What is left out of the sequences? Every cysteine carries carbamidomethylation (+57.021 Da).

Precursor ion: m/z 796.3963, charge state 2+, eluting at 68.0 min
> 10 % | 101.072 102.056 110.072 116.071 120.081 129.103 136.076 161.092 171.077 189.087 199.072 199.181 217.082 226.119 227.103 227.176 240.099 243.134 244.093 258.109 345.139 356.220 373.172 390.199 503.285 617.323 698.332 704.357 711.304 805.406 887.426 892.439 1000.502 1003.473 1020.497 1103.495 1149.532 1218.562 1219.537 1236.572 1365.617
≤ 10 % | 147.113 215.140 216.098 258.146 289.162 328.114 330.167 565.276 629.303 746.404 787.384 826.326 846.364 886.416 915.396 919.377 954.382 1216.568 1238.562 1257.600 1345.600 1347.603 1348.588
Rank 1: LLESEQSTSNLNEK (confidence 99%)
Molecular formula: C65H110N18O28
Precursor error: +2.7 ppm
Share of listed intensity explained: 72%
Protein: Double-strand-break repair protein rad21 homolog (RAD21, O60216)
Protein positions: 192-205
Species: Homo sapiens
Observed mass: 1590.778 Da
Order taken from the database: N12-E13
Annotation: 147.113 -> y1, 390.199 -> y3, 503.285 -> y4, 617.323 -> y5, 704.357 -> y6, 805.406 -> y7, 892.439 -> y8, 1020.497 -> y9, 1149.532 -> y10, 1236.572 -> y11, 1365.617 -> y12, 227.176 -> b2, 356.220 -> b3, 787.384 -> b7, 129.103 -> y1-H2O, 258.146 -> y2-H2O, 373.172 -> y3-NH3, 1003.473 -> y9-NH3, 1218.562 -> y11-H2O, 1219.537 -> y11-NH3, 1347.603 -> y12-H2O, 1348.588 -> y12-NH3, 199.181 -> a2, 161.092 -> int(ST-CO), 171.077 -> int(ST-H2O), 189.087 -> int(ST), 199.072 -> int(ES-H2O), 215.140 -> int(LE-CO), 216.098 -> int(QS), 217.082 -> int(ES), 240.099 -> int(EQ-H2O), 243.134 -> int(LE), 244.093 -> int(NE), 258.109 -> int(EQ), 330.167 -> int(LES), 345.139 -> int(SEQ), 101.072 -> immonium Q, 102.056 -> immonium E

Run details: Origin (species): Homo sapiens. MS/MS fragmentation: HCD.